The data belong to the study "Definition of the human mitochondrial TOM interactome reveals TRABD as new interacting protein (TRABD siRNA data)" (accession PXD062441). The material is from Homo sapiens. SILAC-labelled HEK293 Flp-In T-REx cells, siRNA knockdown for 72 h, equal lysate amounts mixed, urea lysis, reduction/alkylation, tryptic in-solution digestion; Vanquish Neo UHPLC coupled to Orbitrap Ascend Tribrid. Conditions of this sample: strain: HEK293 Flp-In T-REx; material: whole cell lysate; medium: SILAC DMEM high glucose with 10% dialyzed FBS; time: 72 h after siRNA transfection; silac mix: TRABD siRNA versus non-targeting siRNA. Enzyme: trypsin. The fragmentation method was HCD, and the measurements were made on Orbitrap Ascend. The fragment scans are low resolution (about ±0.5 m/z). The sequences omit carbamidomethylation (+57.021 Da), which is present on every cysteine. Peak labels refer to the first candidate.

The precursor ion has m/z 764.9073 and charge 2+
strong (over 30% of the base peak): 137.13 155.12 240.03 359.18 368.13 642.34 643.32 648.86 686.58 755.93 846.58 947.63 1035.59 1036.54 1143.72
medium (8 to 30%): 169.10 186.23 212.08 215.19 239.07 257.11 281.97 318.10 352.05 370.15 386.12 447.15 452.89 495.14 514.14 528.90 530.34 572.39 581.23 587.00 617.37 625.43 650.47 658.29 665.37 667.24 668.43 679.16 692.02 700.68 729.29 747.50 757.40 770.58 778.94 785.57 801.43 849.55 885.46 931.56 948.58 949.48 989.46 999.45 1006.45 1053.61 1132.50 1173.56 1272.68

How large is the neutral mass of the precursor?
The calculation (m/z − 1.00728) × 2 returns 1527.800 Da.

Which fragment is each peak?
755.93 -> prec-H2O^2; 1143.72 -> y11; 359.18 -> y3; 947.63 -> y9; 240.03 -> b2-NH3; 137.13 -> y1-H2O; 368.13 -> b3-H2O; 155.12 -> y1; 846.58 -> y8; 239.07 -> b2-H2O; 212.08 -> y2; 1053.61 -> b10-H2O; 257.11 -> b2; 1272.68 -> y12; 658.29 -> y6; 948.58 -> y9 M+1; 665.37 -> b6-H2O; 770.58 -> b7; 572.39 -> y11^2; 386.12 -> b3

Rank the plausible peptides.
QQEPVTSTSLVFGK(+8.01)
Estimated confidence: almost certain
Lower-ranked matches: none

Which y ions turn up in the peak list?
y1, y2, y3, y6, y8, y9, y11 and y12.

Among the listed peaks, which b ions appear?
b2, b3 and b7.

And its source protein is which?
Nuclear pore complex protein Nup153 (NUP153, P49790), residues 1107 to 1120.

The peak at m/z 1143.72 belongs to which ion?
The peak at m/z 1143.72 is y11: the last 11 residues (PVTSTSLVFGK), charge 1+.